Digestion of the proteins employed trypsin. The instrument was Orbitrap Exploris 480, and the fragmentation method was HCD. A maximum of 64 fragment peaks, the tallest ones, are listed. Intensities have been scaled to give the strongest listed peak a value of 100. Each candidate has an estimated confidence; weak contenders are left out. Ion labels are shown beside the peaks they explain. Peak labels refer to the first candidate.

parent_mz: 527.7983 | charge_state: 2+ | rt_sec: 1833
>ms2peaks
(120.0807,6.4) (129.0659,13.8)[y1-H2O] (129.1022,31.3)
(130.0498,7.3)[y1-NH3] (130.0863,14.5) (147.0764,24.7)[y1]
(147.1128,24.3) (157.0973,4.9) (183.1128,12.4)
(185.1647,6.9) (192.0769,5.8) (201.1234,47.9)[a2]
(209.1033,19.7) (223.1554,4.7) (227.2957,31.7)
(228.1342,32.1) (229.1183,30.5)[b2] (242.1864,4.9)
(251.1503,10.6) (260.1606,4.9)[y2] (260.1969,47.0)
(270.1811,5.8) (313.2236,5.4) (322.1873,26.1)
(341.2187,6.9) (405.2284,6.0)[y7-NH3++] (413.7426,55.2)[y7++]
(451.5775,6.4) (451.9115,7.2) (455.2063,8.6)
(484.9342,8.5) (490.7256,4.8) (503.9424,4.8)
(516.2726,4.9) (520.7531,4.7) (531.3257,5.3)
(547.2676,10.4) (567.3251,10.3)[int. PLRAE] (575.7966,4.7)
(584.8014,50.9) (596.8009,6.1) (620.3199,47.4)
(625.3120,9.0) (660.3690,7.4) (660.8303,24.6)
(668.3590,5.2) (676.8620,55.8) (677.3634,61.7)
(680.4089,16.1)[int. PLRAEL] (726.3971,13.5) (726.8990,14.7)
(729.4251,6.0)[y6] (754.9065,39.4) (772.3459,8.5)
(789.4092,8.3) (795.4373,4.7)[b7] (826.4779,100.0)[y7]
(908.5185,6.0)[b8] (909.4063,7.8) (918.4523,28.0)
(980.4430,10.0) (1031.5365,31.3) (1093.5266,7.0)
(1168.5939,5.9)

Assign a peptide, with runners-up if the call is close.
VEPLRAELQ - 0.90